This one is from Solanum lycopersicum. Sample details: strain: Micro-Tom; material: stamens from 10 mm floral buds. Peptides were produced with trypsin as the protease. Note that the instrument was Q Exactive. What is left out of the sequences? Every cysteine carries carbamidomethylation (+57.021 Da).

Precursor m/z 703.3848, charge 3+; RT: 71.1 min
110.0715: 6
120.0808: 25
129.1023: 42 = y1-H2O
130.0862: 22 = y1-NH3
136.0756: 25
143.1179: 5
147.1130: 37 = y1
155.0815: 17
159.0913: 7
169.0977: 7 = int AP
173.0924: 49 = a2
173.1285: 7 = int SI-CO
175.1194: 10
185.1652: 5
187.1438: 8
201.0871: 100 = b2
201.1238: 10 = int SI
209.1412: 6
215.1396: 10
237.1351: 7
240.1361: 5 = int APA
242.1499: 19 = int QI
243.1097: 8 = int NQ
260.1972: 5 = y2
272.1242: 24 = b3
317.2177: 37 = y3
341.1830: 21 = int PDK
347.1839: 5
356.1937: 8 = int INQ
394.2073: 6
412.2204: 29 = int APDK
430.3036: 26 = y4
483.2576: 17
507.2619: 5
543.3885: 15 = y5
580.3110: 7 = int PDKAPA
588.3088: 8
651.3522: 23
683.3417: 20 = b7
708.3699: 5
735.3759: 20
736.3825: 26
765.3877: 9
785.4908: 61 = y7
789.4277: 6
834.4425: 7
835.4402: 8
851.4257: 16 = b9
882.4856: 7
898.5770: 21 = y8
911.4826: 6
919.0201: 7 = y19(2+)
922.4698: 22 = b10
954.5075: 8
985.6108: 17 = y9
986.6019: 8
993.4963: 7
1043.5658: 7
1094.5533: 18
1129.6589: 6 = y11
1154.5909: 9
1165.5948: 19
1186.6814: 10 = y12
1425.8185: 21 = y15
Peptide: AEAPDKAPAAGGSSINQILGIK (99%)
Mods: none
Chemical formula: C91H154N26O31
Monoisotopic mass: 2107.1273 Da
Explained intensity: 65%
Bonds covered: 14 of 21
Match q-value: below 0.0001
Protein match: Chlorophyll synthase, chloroplastic (LOC101246752, A0A3Q7I124)
Protein's organism: Solanum lycopersicum
Residues the ladder does not order: A1-E2, P4-A7, P8-A9, G12-S13, N16-Q17